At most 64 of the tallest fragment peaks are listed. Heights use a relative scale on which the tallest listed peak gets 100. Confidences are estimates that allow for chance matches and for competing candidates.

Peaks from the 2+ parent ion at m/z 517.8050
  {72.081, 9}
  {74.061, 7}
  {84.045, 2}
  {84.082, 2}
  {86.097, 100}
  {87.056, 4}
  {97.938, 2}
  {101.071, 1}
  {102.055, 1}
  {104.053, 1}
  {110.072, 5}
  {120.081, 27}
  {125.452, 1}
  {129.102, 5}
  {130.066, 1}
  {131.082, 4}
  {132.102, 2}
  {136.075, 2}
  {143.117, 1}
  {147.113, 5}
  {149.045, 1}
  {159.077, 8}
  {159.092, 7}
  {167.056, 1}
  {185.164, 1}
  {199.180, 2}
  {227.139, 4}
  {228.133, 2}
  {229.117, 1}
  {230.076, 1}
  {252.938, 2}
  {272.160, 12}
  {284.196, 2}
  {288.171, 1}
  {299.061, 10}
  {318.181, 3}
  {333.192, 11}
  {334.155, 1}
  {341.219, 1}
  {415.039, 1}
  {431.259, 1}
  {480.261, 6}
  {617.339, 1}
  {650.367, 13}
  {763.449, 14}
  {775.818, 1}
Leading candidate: TGILGIFWK (0.99)
Elemental formula: C52H79N11O11
Backbone bonds with an ion: 6 of 8
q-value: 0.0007
Neutral mass: 1033.595 Da
Assigned peaks:
* 147.113 = y1
* 333.192 = y2
* 480.261 = y3
* 650.367 = y5
* 763.449 = y6
* 159.077 = b2
* 272.160 = b3
* 129.102 = y1-18
* 74.061 = a1
* 131.082 = a2
* 284.196 = internal GIL
* 318.181 = internal GIF
* 334.155 = internal FW
* 341.219 = internal GILG
* 84.082 = imm K-17
* 86.097 = imm L/I
* 120.081 = imm F
* 159.092 = imm W

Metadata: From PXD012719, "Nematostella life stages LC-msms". The origin of the sample is Nematostella vectensis. Proteolytic enzyme: trypsin. Instrument = Q Exactive. The software merged each recognised isotope cluster into one peak at charge 1.